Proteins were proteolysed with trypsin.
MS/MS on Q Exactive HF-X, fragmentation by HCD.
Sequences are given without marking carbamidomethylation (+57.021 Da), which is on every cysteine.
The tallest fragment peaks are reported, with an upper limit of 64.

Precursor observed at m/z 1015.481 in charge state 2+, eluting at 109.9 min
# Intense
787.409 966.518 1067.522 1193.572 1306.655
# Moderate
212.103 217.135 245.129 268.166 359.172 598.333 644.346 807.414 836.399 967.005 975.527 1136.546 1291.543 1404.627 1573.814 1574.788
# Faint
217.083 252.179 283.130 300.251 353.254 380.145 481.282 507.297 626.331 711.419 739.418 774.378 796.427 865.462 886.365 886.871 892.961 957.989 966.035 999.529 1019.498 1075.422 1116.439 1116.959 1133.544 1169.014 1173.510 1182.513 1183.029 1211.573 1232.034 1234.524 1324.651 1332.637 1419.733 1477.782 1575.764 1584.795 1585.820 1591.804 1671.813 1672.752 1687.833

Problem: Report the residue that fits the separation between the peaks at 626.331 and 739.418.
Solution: Gap 113.087: leucine or isoleucine (L/I), residue mass 113.084.

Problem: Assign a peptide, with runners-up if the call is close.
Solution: FPNPGLLGS[Phospho]PYYYSAAAR[Label:13C(6)]
ID confidence: almost certain
Other candidates: none found

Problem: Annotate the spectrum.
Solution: 1067.52 is y9 | 787.41 is y15-H3PO4 2+ | 1193.57 is y11-H3PO4 | 1306.66 is y12-H3PO4 | 1573.81 is y15-H3PO4 | 836.40 is y15 2+ | 212.10 is internal-PN | 359.17 is b3 | 644.35 is y6 | 1291.54 is y11 | 217.14 is a2 | 1404.63 is y12 | 268.17 is internal-PGL | 245.13 is b2 | 1136.55 is y10-H3PO4 | 807.41 is y7 | 598.33 is a6 | 865.46 is b9-H3PO4 | 252.18 is y2 | 626.33 is b6 | 1419.73 is y13-H3PO4 | 481.28 is y5 | 1671.81 is y15 | 739.42 is b7 | 892.96 is y17-H3PO4 2+ | 796.43 is b8 | 1687.83 is y16-H3PO4 | 1234.52 is y10 | 711.42 is a7

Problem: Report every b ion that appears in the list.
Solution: b2, b3, b6, b7 and b8.

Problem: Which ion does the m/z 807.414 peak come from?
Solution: Assignment for m/z 807.414: y7, i.e. the last 7 residues (YYSAAAR), charge 1+.